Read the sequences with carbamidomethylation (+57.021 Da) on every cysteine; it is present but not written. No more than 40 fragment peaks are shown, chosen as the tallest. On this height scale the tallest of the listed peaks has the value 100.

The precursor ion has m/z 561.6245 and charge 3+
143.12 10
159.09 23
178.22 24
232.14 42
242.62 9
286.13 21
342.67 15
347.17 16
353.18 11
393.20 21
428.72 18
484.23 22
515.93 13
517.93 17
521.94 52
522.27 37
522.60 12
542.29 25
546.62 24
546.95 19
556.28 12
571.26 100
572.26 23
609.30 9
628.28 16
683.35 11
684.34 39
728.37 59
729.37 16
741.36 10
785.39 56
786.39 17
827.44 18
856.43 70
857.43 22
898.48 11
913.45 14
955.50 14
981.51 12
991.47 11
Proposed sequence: no confident match

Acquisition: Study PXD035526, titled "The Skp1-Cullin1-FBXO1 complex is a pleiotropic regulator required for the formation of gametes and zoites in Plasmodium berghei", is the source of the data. Taxon: Plasmodium berghei anka. Formaldehyde-fixed parasites lysed in RIPA, anti-HA magnetic bead immunoprecipitation, on-bead urea reduction/alkylation and trypsin digestion, C18 desalting; nanoLC-ESI-MS/MS DDA on Q Exactive Plus or Orbitrap Fusion Lumos, 90 min C18 gradient. Sample details: strain: ANKA; extract: anti-HA co-immunoprecipitation. The fragment scans are low resolution (about ±0.5 m/z).